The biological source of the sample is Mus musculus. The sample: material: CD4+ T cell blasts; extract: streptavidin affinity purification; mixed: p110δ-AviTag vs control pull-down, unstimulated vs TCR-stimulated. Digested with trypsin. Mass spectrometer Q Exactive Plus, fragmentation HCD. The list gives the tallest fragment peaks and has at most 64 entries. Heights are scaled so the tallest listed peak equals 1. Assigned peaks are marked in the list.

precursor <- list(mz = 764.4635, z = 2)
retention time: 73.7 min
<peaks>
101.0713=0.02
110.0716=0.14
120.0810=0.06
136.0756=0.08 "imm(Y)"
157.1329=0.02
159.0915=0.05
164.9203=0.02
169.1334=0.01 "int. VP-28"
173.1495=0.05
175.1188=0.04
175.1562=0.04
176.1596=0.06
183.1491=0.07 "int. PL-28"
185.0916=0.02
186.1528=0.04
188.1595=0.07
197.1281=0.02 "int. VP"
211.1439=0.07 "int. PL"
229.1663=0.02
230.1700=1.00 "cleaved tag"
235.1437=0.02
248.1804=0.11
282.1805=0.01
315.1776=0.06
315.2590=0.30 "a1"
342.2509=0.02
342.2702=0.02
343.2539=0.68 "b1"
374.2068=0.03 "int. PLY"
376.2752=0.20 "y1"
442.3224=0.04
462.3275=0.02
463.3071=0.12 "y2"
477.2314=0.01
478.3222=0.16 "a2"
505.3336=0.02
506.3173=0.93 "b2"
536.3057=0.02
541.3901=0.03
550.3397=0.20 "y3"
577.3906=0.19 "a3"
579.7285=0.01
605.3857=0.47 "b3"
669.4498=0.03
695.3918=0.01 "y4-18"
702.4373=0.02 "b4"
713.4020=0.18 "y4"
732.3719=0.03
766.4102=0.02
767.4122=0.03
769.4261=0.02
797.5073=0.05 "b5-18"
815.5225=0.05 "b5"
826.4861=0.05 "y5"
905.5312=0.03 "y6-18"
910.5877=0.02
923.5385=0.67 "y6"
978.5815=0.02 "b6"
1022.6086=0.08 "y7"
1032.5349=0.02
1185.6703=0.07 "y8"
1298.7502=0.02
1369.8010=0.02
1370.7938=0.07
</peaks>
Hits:
1. (tmt)-LYVPLYSSK(tmt) - 99%
Mods: a TMT 6/10/11-plex tag on the N-terminus and a TMT 6/10/11-plex tag on K9; Chemical formula: C68[13C]8H120N12[15N]2O18; Theoretical neutral mass: 1526.9114 Da; Precursor mass error: +0.7 ppm; Protein: E3 ubiquitin-protein ligase UBR5 (Ubr5, Q80TP3); Protein positions: 2765-2773; Taxon: Mus musculus; Stretches of unproven order: none